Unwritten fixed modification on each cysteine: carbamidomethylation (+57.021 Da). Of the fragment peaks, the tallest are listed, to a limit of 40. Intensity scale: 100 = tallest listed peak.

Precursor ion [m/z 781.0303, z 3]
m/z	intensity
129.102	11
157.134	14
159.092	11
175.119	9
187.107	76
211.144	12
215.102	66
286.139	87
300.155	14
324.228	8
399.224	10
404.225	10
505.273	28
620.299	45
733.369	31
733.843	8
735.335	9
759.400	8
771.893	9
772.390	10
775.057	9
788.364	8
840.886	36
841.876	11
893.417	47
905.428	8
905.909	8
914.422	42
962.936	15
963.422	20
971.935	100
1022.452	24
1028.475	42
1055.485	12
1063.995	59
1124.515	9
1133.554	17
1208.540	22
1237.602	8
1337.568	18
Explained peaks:
y1 +R	175.119
y3 +TQ	404.225
y4 +T	505.273
y5 +D	620.299
y7 +CL	893.417
y8 +E	1022.452
y9 +W	1208.540
y10 +E	1337.568
y13(2+) +SQK	840.886
y14(2+) +F	914.422
y15(2+) +D	971.935
y16(2+) +I	1028.475
y17(2+) +A	1063.995
b2 +DV	215.102
b3 +A	286.139
b4 +I	399.224
b10	1133.554
y12-18(2+)	788.364
y14-17(2+)	905.909
y15-18(2+)	962.936
y15-17(2+)	963.422
y17-17(2+)	1055.485
a2	187.107
internal AID	300.155
imm W	159.092
Sequence: DVAIDFSQKEWECLDTTQR - 99%
Mods: only the fixed ones | Chemical formula: C100H153N27O36S | Calculated mass: 2340.0692 Da | Precursor neutral mass: 2340.069 Da | Residues whose order the peaks leave open: D1-V2, S7-K9, C13-L14, T17-Q18

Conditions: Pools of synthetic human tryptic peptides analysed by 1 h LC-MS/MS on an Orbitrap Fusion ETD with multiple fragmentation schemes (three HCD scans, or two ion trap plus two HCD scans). Sample details: run type: standard. Precursors were fragmented using HCD. These are synthetic peptides, not a digest.